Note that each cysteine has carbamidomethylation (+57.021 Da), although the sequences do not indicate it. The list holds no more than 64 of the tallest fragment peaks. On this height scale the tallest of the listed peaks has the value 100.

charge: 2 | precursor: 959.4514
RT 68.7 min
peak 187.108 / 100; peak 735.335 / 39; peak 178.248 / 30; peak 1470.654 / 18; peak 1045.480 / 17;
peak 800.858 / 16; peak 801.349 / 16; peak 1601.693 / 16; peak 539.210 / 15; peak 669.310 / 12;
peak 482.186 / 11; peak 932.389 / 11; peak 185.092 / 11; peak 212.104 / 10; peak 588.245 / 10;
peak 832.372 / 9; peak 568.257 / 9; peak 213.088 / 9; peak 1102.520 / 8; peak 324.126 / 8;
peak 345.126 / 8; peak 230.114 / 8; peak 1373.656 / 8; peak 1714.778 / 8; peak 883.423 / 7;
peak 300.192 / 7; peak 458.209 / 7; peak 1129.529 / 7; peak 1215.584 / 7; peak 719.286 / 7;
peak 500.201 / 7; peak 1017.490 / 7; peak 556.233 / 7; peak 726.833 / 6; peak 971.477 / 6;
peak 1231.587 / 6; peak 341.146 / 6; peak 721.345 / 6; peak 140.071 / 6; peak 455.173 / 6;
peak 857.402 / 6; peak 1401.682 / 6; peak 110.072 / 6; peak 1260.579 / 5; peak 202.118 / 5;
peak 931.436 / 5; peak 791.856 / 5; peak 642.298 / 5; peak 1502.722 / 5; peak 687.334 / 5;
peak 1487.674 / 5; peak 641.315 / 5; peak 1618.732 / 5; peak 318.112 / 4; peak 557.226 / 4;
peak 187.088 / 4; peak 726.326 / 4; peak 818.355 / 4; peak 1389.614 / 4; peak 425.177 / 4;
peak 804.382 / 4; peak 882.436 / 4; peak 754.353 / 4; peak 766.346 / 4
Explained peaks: 187.108 (y2) | 300.192 (y3) | 754.353 (y7) | 1231.587 (y11) | 1401.682 (y13) | 1502.722 (y14) | 230.114 (b2) | 687.334 (b7) | 1487.674 (b14) | 1618.732 (b15) | 212.104 (b2-H2O) | 213.088 (b2-NH3) | 341.146 (b3-H2O) | 500.201 (b5-NH3) | 556.233 (b6-H2O) | 557.226 (b6-NH3) | 669.310 (b7-H2O) | 882.436 (b9-H2O) | 883.423 (b9-NH3) | 1045.480 (b10-H2O) | 642.298 (b12-H2O++) | 1470.654 (b14-NH3) | 735.335 (b14-H2O++) | 1601.693 (b15-NH3) | 800.858 (b15-H2O++) | 801.349 (b15-NH3++) | 1714.778 (b16-NH3) | 857.402 (b16-H2O++) | 202.118 (a2) | 318.112 (internal GEM) | 425.177 (internal THGE) | 455.173 (internal HGEM) | 110.072 (immonium H)
Best hit: QTEGTGINVYTHGEMLPA
Est. probability: 0.90
Other possibilities: none
Formula: C82H128N22O29S | Backbone bonds with an ion: 8 of 17 | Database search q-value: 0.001 | Measured neutral mass: 1916.888 Da | Peptide ends: one end was not made by the enzyme | Order not shown by the fragments: Q1-T2, E3-G4, G6-I7, N8-T11, H12-E14, P17-A18

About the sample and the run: Species sampled: Moorella thermoacetica ATCC 39073. Experimental condition: strain: ATCC 39073. Cleaved with trypsin. The peptide ions were fragmented by HCD; the mass spectrometer was Orbitrap Fusion Lumos.